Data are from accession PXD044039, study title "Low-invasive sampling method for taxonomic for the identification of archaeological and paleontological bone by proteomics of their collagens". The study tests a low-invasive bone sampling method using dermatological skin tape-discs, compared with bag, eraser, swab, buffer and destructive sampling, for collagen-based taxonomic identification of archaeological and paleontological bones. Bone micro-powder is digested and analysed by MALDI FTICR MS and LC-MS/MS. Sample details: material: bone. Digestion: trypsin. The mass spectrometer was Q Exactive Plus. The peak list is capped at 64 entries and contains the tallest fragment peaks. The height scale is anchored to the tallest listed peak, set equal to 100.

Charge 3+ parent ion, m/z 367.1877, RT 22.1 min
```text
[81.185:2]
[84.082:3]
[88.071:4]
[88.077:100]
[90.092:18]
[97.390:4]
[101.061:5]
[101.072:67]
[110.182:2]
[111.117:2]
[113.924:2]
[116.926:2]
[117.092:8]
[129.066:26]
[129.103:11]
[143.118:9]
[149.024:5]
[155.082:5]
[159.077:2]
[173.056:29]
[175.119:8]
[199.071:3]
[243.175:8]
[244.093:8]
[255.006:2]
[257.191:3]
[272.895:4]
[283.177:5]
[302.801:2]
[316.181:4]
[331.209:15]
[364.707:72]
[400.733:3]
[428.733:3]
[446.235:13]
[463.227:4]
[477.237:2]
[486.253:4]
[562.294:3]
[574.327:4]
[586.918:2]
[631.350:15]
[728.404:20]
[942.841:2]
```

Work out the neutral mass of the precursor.
Mass (neutral) 1098.541 Da, computed as (m/z − 1.00728) × 3.

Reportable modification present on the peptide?
None.

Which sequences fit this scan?
GADGAPGKDGVR
Chance of being right: 0.99

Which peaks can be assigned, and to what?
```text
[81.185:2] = unassigned
[84.082:3] = Imm-K-NH3
[88.071:4] = unassigned
[88.077:100] = unassigned
[90.092:18] = unassigned
[97.390:4] = unassigned
[101.061:5] = unassigned
[101.072:67] = a2
[110.182:2] = unassigned
[111.117:2] = unassigned
[113.924:2] = unassigned
[116.926:2] = unassigned
[117.092:8] = unassigned
[129.066:26] = b2
[129.103:11] = unassigned
[143.118:9] = unassigned
[149.024:5] = unassigned
[155.082:5] = internal-PG
[159.077:2] = unassigned
[173.056:29] = internal-DG
[175.119:8] = y1
[199.071:3] = unassigned
[243.175:8] = unassigned
[244.093:8] = b3
[255.006:2] = unassigned
[257.191:3] = unassigned
[272.895:4] = unassigned
[283.177:5] = internal-PGK
[302.801:2] = unassigned
[316.181:4] = y6++
[331.209:15] = y3
[364.707:72] = y7++
[400.733:3] = unassigned
[428.733:3] = y9++
[446.235:13] = y4
[463.227:4] = b11++
[477.237:2] = y10-H2O++
[486.253:4] = y10++
[562.294:3] = unassigned
[574.327:4] = y5
[586.918:2] = unassigned
[631.350:15] = y6
[728.404:20] = y7
[942.841:2] = unassigned
```

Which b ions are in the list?
b2, b3 and b11.